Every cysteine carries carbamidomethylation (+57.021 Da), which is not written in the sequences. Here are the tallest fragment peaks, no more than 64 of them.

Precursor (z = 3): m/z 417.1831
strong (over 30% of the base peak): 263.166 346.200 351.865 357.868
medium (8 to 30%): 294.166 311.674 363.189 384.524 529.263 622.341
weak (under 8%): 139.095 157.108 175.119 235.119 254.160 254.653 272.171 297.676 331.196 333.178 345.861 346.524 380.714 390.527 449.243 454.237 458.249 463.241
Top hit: RHS(+79.97)PS(+79.97)PRPR (very high)
Chemical formula: C45H78N20O18P2; Calculated mass: 1248.5278 Da; Matched intensity: 40%; Cleavages seen: 4 of 8; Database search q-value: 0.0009; Organism: Homo sapiens
Labelled peaks:
263.166: y4++
346.200: y6-H3PO4++
363.189: b3-H3PO4
384.524: prec-H3PO4+++
294.166: b2
272.171: y2
254.653: y4-NH3++
175.119: y1
254.160: y2-H2O
297.676: y5-H3PO4++
157.108: y1-H2O

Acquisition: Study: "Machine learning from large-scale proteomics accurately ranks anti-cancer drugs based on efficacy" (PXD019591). The biological material was derived from Homo sapiens. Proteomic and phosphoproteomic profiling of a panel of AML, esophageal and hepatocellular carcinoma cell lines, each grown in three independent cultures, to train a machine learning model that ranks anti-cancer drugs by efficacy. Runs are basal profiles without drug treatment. Sample conditions: material: cancer cell line. Digestion enzyme: trypsin. MS/MS acquired on Q Exactive Plus.